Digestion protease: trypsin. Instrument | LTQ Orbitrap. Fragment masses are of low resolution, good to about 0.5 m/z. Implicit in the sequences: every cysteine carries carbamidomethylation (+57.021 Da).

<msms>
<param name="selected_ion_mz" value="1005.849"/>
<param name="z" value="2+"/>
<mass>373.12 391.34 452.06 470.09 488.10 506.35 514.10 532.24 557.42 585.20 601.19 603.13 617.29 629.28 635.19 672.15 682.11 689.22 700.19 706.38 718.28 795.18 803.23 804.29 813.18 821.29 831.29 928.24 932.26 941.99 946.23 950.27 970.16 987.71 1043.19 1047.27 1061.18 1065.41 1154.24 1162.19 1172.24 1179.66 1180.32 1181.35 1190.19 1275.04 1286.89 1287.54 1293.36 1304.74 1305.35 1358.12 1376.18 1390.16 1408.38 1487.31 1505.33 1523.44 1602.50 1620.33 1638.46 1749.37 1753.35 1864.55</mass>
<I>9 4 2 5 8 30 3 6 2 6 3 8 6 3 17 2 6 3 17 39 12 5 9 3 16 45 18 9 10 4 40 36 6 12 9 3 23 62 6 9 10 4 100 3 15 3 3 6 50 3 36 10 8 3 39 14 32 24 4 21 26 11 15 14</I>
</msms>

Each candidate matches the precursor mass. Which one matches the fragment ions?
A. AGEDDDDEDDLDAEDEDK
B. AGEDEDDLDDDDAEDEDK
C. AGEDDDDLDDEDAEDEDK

Pick C, AGEDDDDLDDEDAEDEDK. Compare the matched b and y ions: 23 for A, 18 for B and 29 for C.

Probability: 99%
Matched peaks: 373.12 b4, 391.34 y3, 470.09 b5-H2O, 506.35 y4, 585.20 b6-H2O, 603.13 b6, 617.29 y5-H2O, 635.19 y5, 689.22 y6-NH3, 700.19 b7-H2O, 706.38 y6, 718.28 b7, 803.23 a8 or y7-H2O, 813.18 b8-H2O, 821.29 y7, 831.29 b8, 928.24 b9-H2O, 932.26 y8-H2O, 941.99 y16++, 946.23 b9, 950.27 y8, 970.16 y17++, 1043.19 b10-H2O, 1047.27 y9-H2O, 1061.18 b10, 1065.41 y9, 1162.19 y10-H2O or a11, 1172.24 b11-H2O, 1180.32 y10, 1181.35 y10 isotope, 1190.19 b11, 1293.36 y11, 1305.35 b12, 1376.18 b13, 1408.38 y12, 1487.31 b14-H2O, 1505.33 b14, 1523.44 y13, 1602.50 b15-H2O, 1620.33 b15, 1638.46 y14, 1749.37 b16, 1753.35 y15, 1864.55 b17